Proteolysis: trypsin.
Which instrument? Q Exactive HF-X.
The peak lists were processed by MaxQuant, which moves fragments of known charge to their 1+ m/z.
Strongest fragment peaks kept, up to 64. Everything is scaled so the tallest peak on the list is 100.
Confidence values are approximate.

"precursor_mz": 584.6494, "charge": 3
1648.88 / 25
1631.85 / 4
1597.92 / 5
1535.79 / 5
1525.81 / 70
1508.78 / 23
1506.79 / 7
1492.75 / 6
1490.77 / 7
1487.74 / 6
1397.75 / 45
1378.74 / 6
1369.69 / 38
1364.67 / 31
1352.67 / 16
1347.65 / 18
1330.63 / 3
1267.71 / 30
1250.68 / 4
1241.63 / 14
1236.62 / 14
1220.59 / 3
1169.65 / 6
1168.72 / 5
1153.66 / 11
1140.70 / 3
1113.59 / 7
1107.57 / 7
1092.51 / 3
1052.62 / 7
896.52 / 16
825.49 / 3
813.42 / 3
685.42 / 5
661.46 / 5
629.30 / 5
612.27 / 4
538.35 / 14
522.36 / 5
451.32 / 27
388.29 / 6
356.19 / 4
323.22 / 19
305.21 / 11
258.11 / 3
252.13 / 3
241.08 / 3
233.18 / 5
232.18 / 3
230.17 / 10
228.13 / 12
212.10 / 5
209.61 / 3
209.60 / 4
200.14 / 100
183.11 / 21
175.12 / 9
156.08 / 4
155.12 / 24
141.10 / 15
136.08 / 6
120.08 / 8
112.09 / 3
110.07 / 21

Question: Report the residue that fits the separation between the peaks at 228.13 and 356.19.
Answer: The peaks are 128.06 apart, matching glutamine (Q) with residue mass 128.06.

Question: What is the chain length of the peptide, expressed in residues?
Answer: Its length is 12 residues.

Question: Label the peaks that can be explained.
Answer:
* 200.14 = a2+
* 1267.71 = y8+
* 451.32 = y1+
* 896.52 = y5+
* 538.35 = y2+
* 228.13 = b2+
* 1153.66 = y7+
* 305.21 = intact tag
* 120.08 = F immonium
* 1052.62 = y6+
* 1506.79 = y10-H2O+
* 1378.74 = y9-H2O+
* 685.42 = y3+
* 356.19 = b3+
* 1250.68 = y8-NH3+
* 112.09 = R-NH3 immonium

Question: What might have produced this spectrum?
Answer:
#1 NIQENTRPNFSK[TMTpro] - firm